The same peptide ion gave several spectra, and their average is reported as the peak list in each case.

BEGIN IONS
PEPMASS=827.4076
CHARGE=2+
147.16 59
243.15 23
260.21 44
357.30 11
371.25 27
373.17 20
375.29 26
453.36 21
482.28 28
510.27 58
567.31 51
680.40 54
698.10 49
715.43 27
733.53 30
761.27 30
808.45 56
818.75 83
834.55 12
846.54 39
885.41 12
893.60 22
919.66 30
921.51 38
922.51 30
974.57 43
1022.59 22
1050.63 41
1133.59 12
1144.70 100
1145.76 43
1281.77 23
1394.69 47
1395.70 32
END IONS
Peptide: DQEHGIQLETNEIK, 0.99
Modified residues: none | Chemical formula: C69H112N20O27 | Calculated mass: 1652.8006 Da | Intensity explained: 86% | Bonds covered: 9 of 13 | Residues whose order the peaks leave open: D1-E3, T10-E12
Annotated peaks: 147.16: y1; 243.15: y2-NH3; 260.21: y2; 371.25: y3-H2O; 373.17: b3; 482.28: a4; 510.27: b4; 567.31: b5; 680.40: b6; 698.10: b12^2; 715.43: y6-H2O; 733.53: y6; 808.45: b7; 818.75: p-H2O^2; 846.54: y7; 893.60: a8; 921.51: b8; 974.57: y8; 1022.59: a9; 1050.63: b9; 1133.59: b10-H2O; 1144.70: y10; 1145.76: y10+i; 1281.77: y11; 1394.69: b12; 1395.70: b12+i

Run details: organism=Zea mays. For these spectra the fragmentation method was HCD. Fragment tolerance: 0.5 m/z.